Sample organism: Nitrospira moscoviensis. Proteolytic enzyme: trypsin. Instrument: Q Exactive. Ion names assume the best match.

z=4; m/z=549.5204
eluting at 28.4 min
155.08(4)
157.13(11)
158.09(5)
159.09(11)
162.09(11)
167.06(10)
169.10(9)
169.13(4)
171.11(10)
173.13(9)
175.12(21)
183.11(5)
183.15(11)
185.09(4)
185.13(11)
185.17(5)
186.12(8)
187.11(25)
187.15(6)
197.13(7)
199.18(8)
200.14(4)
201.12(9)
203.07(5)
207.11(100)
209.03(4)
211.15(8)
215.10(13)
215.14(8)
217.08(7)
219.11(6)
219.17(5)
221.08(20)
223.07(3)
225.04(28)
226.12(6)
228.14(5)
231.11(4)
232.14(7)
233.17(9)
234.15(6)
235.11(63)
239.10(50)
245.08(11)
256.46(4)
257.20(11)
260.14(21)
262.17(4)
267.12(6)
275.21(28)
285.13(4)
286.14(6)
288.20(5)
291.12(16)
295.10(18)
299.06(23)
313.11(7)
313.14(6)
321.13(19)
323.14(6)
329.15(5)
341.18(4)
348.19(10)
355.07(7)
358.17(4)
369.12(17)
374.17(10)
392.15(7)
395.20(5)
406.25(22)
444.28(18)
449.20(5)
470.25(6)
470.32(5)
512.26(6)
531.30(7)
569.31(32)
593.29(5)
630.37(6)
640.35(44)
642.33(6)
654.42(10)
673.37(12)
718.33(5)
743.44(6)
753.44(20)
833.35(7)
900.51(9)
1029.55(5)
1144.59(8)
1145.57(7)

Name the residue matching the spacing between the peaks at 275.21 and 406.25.
The distance between the peaks is 131.04, which fits the residue mass of methionine (M), 131.04.

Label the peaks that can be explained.
y2 (275.21); y3 (406.25); y4 (569.31); y5 (640.35); y6 (753.44); y7 (900.51); y8 (1029.55); y9 (1144.59); b2 (235.11); y2-18 (257.20); a2 (207.11); internal-AVD (286.14); internal-VDN (329.15); internal-LAY (348.19); internal-DNK (358.17); internal-DEF (392.15)

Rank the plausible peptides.
  YAVDNKM(ox)NVDEFLAYMKK (high)

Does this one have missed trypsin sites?
Yes: after K6 and K17 (2 in all).

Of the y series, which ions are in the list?
y2, y3, y4, y5, y6, y7, y8 and y9.

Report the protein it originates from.
ATP citrate lyase, alpha subunit (aclA, A0A0K2G940), residues 463 to 480.